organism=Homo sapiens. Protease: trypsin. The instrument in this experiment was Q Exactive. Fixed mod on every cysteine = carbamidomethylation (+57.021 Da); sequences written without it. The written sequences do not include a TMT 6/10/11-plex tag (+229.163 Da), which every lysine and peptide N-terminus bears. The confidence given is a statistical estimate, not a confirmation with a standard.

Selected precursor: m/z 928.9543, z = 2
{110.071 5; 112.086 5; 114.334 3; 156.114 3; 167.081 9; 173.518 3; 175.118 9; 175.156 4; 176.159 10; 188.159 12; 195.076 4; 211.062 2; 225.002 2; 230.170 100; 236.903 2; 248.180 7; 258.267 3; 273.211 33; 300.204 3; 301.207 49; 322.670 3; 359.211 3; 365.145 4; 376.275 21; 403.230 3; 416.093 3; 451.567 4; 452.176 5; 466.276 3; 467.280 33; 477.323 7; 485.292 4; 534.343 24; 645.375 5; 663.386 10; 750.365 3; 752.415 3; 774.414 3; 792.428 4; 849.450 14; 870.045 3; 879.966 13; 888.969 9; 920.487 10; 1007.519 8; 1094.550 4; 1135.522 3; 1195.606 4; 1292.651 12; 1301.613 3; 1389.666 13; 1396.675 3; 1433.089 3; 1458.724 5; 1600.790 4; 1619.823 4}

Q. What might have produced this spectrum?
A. APS[Phospho]PTSSAGEEGTK (prob. 0.98)

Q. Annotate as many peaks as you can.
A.
- 230.170: tag ion
- 273.211: a1
- 301.207: b1
- 376.275: y1
- 467.280: b3-H3PO4
- 477.323: y2
- 534.343: y3
- 645.375: y4-H2O
- 663.386: y4
- 752.415: b6-H3PO4
- 774.414: y5-H2O
- 792.428: y5
- 849.450: y6
- 879.966: parent-H3PO4^2+
- 920.487: y7
- 1007.519: y8
- 1094.550: y9
- 1195.606: y10
- 1292.651: y11
- 1458.724: y13-H3PO4